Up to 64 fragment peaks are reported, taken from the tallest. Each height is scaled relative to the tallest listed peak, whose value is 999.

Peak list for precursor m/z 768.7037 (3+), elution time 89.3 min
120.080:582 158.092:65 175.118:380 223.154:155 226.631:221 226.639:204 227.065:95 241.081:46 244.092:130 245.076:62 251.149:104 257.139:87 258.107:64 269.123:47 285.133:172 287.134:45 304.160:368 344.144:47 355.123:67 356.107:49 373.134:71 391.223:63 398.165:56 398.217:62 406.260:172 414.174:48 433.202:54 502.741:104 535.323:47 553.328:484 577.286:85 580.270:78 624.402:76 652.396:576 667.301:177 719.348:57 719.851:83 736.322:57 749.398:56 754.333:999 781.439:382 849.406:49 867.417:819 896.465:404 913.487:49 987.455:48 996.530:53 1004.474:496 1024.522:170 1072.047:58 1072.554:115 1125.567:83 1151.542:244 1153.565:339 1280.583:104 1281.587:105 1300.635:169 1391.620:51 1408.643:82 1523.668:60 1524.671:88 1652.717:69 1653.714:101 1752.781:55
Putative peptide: [+304.2071]-TFVEDQEFHISSFEER, very high, 99%
Modifications: a TMTpro tag on the N-terminus | Error: -6.0 ppm | Share of listed intensity explained: 89% | Backbone bonds with an ion: 15 of 15 | Residues whose order the peaks leave open: none
Interpreted peaks: 120.080 imm(F), 158.092 y1-NH3, 175.118 y1, 223.154 int. HI-CO, 227.065 int. ED-H2O, 244.092 int. DQ, 245.076 int. ED, 251.149 int. HI, 257.139 int. FH-CO, 258.107 int. QE, 285.133 int. FH, 287.134 y2-NH3, 304.160 y2, 344.144 int. VED, 355.123 int. EDQ-H2O, 373.134 int. EDQ, 398.217 int. FHI, 406.260 b1, 414.174 int. EFH, 433.202 y3, 502.741 y8²⁺, 553.328 b2, 580.270 y4, 624.402 a3, 652.396 b3, 667.301 y5, 719.348 b9²⁺, 719.851 b9²⁺+i, 736.322 y6-H2O, 754.333 y6, 781.439 b4, 849.406 y7-H2O, 867.417 y7, 896.465 b5, 987.455 y8-NH3, 996.530 a6, 1004.474 y8, 1024.522 b6, 1125.567 a7, 1151.542 y9, 1153.565 b7, 1280.583 y10, 1281.587 y10+i, 1300.635 b8, 1391.620 y11-NH3, 1408.643 y11, 1523.668 y12, 1524.671 y12+i, 1652.717 y13, 1653.714 y13+i

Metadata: The biological source of the sample is Mus musculus. Recorded for this sample: material: tibialis anterior muscle; fraction: 54. The digest was prepared with trypsin. Instrument and fragmentation method: Orbitrap Exploris 480, HCD.